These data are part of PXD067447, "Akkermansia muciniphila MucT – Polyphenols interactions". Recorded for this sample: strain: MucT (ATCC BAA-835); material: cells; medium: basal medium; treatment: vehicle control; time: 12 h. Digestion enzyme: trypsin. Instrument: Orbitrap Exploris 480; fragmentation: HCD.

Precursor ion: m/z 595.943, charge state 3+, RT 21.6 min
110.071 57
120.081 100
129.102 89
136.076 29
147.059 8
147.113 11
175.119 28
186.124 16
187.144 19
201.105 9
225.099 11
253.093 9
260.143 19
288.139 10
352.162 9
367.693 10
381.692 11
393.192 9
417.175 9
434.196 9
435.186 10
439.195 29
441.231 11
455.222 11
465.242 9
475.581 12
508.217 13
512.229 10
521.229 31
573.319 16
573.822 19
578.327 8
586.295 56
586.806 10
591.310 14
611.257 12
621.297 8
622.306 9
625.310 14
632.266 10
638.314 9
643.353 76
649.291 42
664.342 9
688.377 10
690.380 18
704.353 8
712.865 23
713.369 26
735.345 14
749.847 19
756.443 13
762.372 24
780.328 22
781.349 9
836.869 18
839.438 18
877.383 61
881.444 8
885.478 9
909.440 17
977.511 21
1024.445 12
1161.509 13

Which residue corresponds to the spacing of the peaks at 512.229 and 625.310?
gap=113.081; residue=leucine or isoleucine (L/I); residue mass=113.084

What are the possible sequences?
LC(+71.04)SHIHFPMQSGSDR
Conf.: probable, 90%

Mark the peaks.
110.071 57 imm H
120.081 100 imm F
129.102 89 ?
136.076 29 ?
147.059 8 ?
147.113 11 ?
175.119 28 y1
186.124 16 ?
187.144 19 ?
201.105 9 ?
225.099 11 int. SH
253.093 9 ?
260.143 19 a2
288.139 10 b2
352.162 9 ?
367.693 10 ?
381.692 11 b6^2
393.192 9 ?
417.175 9 y4-NH3
434.196 9 y4
435.186 10 ?
439.195 29 y8^2
441.231 11 ?
455.222 11 b7^2
465.242 9 ?
475.581 12 ?
508.217 13 ?
512.229 10 b4
521.229 31 y5
573.319 16 ?
573.822 19 ?
578.327 8 ?
586.295 56 ?
586.806 10 ?
591.310 14 ?
611.257 12 ?
621.297 8 ?
622.306 9 ?
625.310 14 b5
632.266 10 y6-NH3
638.314 9 ?
643.353 76 ?
649.291 42 y6
664.342 9 ?
688.377 10 ?
690.380 18 ?
704.353 8 ?
712.865 23 ?
713.369 26 ?
735.345 14 ?
749.847 19 y13^2
756.443 13 ?
762.372 24 b6
780.328 22 y7
781.349 9 ?
836.869 18 y14^2
839.438 18 ?
877.383 61 y8
881.444 8 a7
885.478 9 ?
909.440 17 b7
977.511 21 ?
1024.445 12 y9
1161.509 13 y10

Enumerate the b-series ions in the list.
b2, b4, b5, b6 and b7.

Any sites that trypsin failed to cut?
None were missed.

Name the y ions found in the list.
y1, y4, y5, y6, y7, y8, y9, y10, y13 and y14.